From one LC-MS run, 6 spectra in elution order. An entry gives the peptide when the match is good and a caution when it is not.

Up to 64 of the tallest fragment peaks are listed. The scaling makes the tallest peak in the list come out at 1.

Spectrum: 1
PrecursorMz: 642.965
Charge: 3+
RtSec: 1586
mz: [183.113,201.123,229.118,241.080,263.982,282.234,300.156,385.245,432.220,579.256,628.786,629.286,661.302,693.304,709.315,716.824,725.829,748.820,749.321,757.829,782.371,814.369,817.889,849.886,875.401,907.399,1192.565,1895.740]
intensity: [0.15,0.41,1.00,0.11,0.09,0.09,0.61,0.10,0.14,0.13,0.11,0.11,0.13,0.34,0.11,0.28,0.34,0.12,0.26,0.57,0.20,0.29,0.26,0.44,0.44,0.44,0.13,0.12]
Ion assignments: 432.220: y(3) | 579.256: y(4) | 628.786: y(9)++ | 693.304: y(10)++ | 757.829: y(11)++ | 814.369: y(12)++ | 849.886: y(13)++ | 907.399: y(14)++ | 229.118: b(2) | 300.156: b(3) | 1192.565: y(9)-CH4SO | 661.302: y(10)-CH4SO++ | 725.829: y(11)-CH4SO++ | 748.820: y(11)-H2O++ | 782.371: y(12)-CH4SO++ | 817.889: y(13)-CH4SO++ | 875.401: y(14)-CH4SO++ | 201.123: a(2) | 629.286: y(9)++ 13C
Putative peptide: LDAIEEEEM[+31.9898]KKM[+15.9949]QER
Conf.: fairly high
Alternatives: none
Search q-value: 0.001 | Precursor neutral mass: 1925.873 Da

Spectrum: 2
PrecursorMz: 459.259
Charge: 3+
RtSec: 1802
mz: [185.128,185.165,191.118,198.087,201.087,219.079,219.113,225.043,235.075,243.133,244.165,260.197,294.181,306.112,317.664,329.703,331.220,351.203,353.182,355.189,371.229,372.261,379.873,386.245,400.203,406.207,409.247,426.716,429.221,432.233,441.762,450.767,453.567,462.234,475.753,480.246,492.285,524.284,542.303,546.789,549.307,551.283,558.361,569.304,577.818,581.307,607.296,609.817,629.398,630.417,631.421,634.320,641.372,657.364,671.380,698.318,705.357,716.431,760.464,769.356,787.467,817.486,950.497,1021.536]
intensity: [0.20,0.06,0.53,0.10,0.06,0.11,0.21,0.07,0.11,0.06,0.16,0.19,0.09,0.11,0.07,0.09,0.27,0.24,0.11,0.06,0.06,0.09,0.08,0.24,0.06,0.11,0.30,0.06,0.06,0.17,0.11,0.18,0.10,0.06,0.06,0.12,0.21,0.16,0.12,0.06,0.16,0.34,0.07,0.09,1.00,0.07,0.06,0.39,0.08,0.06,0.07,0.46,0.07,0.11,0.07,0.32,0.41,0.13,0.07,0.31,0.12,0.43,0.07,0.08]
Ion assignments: 244.165: y(2) | 372.261: y(3) | 558.361: y(5) | 629.398: y(6) | 716.431: y(7) | 787.467: y(8) | 950.497: y(9) | 475.753: y(9)++ | 1021.536: y(10) | 546.789: y(11)++ | 185.128: b(2)
Putative peptide: ALVAAM[+31.9898]ASASVKPK
Conf.: low
Alternatives: none
Precursor neutral mass: 1374.755 Da

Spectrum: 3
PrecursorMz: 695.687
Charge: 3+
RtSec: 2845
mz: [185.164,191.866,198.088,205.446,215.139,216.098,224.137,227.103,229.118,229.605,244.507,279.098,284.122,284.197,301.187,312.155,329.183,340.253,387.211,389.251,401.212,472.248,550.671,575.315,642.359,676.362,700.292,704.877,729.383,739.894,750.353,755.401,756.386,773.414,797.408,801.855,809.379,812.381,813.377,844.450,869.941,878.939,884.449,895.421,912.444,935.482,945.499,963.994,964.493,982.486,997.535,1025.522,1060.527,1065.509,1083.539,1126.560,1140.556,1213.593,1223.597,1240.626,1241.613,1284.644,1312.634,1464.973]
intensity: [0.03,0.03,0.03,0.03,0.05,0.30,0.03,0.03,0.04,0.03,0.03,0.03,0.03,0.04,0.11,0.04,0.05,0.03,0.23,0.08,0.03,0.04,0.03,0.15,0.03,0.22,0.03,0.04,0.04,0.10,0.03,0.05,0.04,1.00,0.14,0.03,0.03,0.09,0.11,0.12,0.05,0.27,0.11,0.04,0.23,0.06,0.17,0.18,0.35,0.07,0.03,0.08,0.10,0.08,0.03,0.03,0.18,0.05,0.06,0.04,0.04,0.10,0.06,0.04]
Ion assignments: 389.251: y(3) | 575.315: y(5) | 676.362: y(6) | 773.414: y(7) | 387.211: y(7)++ | 844.450: y(8) | 945.499: y(9) | 1060.527: y(10) | 797.408: y(15)++ | 878.939: y(16)++ | 935.482: y(17)++ | 963.994: y(18)++ | 216.098: b(3) | 329.183: b(4) | 700.292: b(7) | 813.377: b(8) | 912.444: b(9) | 1025.522: b(10) | 1140.556: b(11) | 1241.613: b(12) | 1312.634: b(13) | 755.401: y(7)-H2O | 756.386: y(7)-NH3 | 869.941: y(16)-H2O++ | 198.088: b(3)-H2O | 1223.597: b(12)-H2O | 301.187: a(4) | 884.449: a(9) | 997.535: a(10) | 1284.644: a(13) | 215.139: internal-TL | 229.118: internal-LD | 284.197: internal-ALV | 964.493: y(18)++ 13C
Putative peptide: SAGLYDALVLDTAPTGETLR with a sodium ion in place of a proton (+21.982 Da) (unlocalised)
Conf.: fairly high
Alternatives: none
Precursor neutral mass: 2084.039 Da

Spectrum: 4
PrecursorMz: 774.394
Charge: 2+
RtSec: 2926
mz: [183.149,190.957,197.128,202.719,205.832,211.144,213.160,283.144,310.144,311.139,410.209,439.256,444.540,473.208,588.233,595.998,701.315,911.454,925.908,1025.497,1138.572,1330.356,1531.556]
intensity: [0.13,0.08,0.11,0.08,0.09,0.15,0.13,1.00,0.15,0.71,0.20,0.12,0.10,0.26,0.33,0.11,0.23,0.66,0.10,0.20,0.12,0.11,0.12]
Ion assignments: 310.144: y(2) | 473.208: y(3) | 588.233: y(4) | 701.315: y(5) | 911.454: y(7) | 1025.497: y(8) | 1138.572: y(9) | 311.139: b(2) | 410.209: b(3) | 283.144: a(2) | 183.149: internal-PI-CO | 211.144: internal-PI | 213.160: internal-VL | 439.256: internal-PIID
Putative peptide: FYVLNPIIDYM[+31.9898]K
Conf.: fairly high
Alternatives: none
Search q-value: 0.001 | Precursor neutral mass: 1546.773 Da

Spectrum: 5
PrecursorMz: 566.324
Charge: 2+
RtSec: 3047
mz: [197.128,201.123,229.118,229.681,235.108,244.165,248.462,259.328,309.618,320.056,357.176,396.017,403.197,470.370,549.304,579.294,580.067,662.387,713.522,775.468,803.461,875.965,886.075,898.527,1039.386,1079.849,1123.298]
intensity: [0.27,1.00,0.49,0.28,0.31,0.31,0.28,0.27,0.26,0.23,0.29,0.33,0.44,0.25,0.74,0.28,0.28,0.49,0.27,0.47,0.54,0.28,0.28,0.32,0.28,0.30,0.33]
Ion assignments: 549.304: y(4) | 662.387: y(5) | 775.468: y(6) | 229.118: b(2) | 357.176: b(3) | 201.123: a(2) | 403.197: internal-IAW[+31.9898]
Putative peptide: DLQLIAW[+31.9898]LK
Conf.: fairly high
Alternatives: none
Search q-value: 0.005 | Precursor neutral mass: 1130.633 Da

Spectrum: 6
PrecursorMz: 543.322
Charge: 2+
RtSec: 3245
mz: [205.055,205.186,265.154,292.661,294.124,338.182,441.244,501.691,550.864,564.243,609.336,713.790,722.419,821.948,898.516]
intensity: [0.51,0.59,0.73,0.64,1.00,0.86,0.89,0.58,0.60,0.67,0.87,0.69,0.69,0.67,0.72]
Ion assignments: 265.154: y(2) | 441.244: b(4) | 609.336: b(6) | 722.419: b(7)
Putative peptide: QVNVPALVVF
Conf.: fairly high
Alternatives: none
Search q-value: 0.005 | Precursor neutral mass: 1084.629 Da

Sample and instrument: The biological material was derived from Chlorobaculum tepidum TLS. Experimental condition: material: extracellular sulfur globules; time: 40 hours post incubation. The protease here was trypsin. Fragmentation: HCD.